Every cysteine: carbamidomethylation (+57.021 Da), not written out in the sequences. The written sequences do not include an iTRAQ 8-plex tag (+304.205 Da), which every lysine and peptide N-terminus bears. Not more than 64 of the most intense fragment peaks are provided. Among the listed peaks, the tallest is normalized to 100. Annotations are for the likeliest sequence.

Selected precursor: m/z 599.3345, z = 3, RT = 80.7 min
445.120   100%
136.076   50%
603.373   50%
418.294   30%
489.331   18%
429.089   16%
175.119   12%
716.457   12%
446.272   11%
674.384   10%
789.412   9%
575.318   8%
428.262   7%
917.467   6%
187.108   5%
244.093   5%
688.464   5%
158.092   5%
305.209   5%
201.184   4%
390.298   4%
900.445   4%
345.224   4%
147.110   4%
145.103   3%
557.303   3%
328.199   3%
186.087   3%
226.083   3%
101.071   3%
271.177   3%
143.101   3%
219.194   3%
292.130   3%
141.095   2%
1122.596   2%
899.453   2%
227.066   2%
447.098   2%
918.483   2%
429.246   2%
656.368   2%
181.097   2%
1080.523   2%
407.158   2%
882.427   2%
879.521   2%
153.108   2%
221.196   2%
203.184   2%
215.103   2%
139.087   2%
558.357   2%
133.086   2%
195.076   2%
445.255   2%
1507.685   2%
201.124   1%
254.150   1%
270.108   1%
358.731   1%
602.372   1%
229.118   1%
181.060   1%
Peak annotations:
m/z 101.071: Imm-Q
m/z 136.076: Imm-Y
m/z 158.092: y1-NH3+
m/z 175.119: y1+
m/z 186.087: internal AN
m/z 187.108: internal DV-CO
m/z 201.124: internal VE-CO
m/z 215.103: internal DV
m/z 229.118: internal VE
m/z 244.093: internal QD
m/z 271.177: y2-NH3+
m/z 292.130: internal YQ
m/z 305.209: tag ion
m/z 328.199: y3-NH3+
m/z 345.224: y3+
m/z 390.298: a1+
m/z 407.158: internal YQD
m/z 418.294: b1+
m/z 428.262: y4-H2O+
m/z 429.246: y4-NH3+
m/z 446.272: y4+
m/z 489.331: b2+
m/z 557.303: y5-H2O+
m/z 575.318: y5+
m/z 603.373: b3+
m/z 656.368: y6-H2O+
m/z 674.384: y6+
m/z 688.464: a4+
m/z 716.457: b4+
m/z 789.412: y7+
m/z 879.521: b5+
m/z 899.453: y8-H2O+
m/z 900.445: y8-NH3+
m/z 917.467: y8+
m/z 918.483: y8+ iso1
m/z 1080.523: y9+
m/z 1122.596: b7+
Leading candidate: LANLYQDVETGLR
Match confidence: 0.99
Formula: C72[13C]7H130N21[15N]O25
Share of listed intensity explained: 64%
Observed mass: 1794.982 Da

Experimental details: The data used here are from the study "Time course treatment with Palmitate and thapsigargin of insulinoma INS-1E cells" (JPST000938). The sample originates from Rattus rattus. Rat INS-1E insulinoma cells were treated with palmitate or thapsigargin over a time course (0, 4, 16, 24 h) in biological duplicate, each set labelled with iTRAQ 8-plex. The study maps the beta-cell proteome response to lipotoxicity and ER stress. Sample conditions: material: INS-1E insulinoma cells; strain: INS-1E. Cleavage enzyme: trypsin. Acquired on LTQ Orbitrap Velos with HCD.